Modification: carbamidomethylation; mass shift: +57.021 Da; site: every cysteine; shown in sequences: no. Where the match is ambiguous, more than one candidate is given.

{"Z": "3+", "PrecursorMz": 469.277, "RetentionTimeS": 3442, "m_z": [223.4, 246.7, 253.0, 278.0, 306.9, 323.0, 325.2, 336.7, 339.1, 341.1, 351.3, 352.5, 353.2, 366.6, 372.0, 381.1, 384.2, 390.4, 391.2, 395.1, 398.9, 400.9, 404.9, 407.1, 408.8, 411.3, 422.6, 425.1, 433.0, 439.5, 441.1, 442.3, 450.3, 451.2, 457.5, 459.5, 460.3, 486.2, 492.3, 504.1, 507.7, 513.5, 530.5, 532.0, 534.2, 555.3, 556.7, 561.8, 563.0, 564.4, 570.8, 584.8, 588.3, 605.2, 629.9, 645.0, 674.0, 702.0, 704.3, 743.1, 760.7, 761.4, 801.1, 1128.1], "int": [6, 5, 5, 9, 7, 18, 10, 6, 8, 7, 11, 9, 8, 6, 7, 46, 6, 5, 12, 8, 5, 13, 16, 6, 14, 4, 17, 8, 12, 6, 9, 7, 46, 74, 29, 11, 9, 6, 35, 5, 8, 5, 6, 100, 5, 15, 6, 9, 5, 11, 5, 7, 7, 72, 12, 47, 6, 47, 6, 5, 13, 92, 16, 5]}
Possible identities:
1. VFGDLIGVLTLMK [99%]
Modifications: none | Theoretical neutral mass: 1404.8051 Da | Matched intensity: 55% | Source protein: Argininosuccinate lyase (argH, A0A2T5IPF2) | Protein's organism: Trichococcus patagoniensis
Peaks accounted for: 278.0 (y2), 323.0 (b6^2+), 351.3 (b7^2+), 381.1 (y7^2+), 391.2 (y3), 400.9 (b4-H2O or b8^2+), 457.5 (b9^2+), 492.3 (y4), 504.1 (a5), 532.0 (b5), 564.4 (b11^2+), 605.2 (y5), 645.0 (b6 or y12-H2O^2+), 702.0 (b7), 704.3 (y6), 761.4 (y7), 801.1 (b8)

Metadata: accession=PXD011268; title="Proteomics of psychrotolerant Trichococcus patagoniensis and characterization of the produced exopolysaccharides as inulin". Source organism: Trichococcus patagoniensis. Conditions of this sample: strain: DSM 18806T; material: cells; treatment: growth at 30 °C; extract: French press lysate, in-gel tryptic digest; fraction: gel slice b. Proteolytic enzyme: trypsin. The spectra come from LTQ Orbitrap, and fragmentation was by CID. MS2 resolution: low (0.5 m/z tolerance).